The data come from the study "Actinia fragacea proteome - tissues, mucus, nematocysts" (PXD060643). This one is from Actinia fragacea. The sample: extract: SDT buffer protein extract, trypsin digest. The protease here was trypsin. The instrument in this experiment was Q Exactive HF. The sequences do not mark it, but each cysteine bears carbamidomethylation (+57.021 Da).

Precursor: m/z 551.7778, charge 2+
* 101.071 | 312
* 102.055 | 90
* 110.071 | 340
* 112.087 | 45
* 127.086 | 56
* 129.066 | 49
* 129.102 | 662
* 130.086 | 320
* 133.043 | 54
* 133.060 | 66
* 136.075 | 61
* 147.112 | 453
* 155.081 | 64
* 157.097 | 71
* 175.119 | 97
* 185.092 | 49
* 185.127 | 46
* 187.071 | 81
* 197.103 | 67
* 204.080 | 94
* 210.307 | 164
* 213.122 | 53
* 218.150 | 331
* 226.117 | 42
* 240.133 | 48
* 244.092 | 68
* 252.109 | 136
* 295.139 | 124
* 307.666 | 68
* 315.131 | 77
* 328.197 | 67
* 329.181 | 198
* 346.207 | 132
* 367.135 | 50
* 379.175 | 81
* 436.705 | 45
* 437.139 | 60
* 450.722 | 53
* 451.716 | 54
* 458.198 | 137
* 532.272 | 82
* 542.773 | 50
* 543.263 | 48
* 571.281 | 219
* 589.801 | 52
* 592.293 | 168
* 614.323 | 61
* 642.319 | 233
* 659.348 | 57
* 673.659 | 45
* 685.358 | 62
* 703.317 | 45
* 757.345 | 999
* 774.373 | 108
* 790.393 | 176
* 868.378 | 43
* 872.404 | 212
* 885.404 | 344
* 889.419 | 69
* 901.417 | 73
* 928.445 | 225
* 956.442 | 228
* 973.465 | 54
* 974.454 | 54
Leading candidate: GRDEIADQAK 99%
Mods: none
Elemental formula: C44H75N15O18
Theoretical neutral mass: 1101.5415 Da
Error: -0.4 ppm
Intensity explained: 69%
Bonds covered: 7 of 9
From protein: Myosin-10-like (LOC116307794, A0A6P8J216)
Neutral mass: 1101.541 Da
Cleavage: one end was not made by the enzyme
Residues whose order the peaks leave open: G1-R2, D3-E4
Fragment ions: imm Q at 101.071; imm E at 102.055; imm R-NH3 at 112.087; y_1-H2O+ at 129.102; y_1-NH3+ at 130.086; y_1+ at 147.112; int. IA at 185.127; int. AD at 187.071; b_2-NH3+ at 197.103; y_2+ at 218.150; int. DQ at 244.092; int. ADQ at 315.131; y_3-H2O+ at 328.197; y_3-NH3+ at 329.181; y_3+ at 346.207; b_7++ at 379.175; y_8-NH3++ at 436.705; b_4+ at 458.198; y_5+ at 532.272; precursor-H2O++ at 542.773; precursor-NH3++ at 543.263; b_5+ at 571.281; a_6+ at 614.323; b_6+ at 642.319; b_7+ at 757.345; b_8-NH3+ at 868.378; y_8-NH3+ at 872.404; b_8+ at 885.404; y_8+ at 889.419; a_9+ at 928.445; b_9+ at 956.442